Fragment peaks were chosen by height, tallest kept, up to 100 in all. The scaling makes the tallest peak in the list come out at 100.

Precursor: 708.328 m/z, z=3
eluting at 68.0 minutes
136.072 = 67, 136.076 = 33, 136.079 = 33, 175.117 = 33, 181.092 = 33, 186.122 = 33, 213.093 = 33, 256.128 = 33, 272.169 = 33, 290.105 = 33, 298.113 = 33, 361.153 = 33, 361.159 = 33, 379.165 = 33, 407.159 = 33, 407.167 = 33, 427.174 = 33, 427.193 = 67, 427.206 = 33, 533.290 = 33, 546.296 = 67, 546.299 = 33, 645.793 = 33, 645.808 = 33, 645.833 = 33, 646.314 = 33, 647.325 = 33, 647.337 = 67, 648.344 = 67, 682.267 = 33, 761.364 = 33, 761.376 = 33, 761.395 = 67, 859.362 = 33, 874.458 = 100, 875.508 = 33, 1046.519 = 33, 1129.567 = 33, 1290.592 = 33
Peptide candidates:
1) EGGYPDVDPM[+15.9949]GDLNTELER (prob. 90%)
Elemental formula: C88H135N23O36S
Matched intensity: 32%
Order not shown by the fragments: E1-Y4, P5-D8, P9-M10, G11-D12, E16-E18
Explained peaks:
| m/z | ion |
|---|---|
| 136.076 | Imm-Y |
| 175.117 | y1 |
| 407.159 | b4 |
| 546.296 | y4 |
| 645.808 | y11(2+) |
| 646.314 | y11(2+) isotope |
| 647.337 | y5 |
| 761.376 | y6 |
| 874.458 | y7 |
| 1046.519 | y9 |
| 1290.592 | y11 |

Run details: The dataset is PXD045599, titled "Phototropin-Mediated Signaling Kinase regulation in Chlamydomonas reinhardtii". The sample material stems from Chlamydomonas reinhardtii. Proteins were subjected to digestion with trypsin. Instrument: TripleTOF 5600.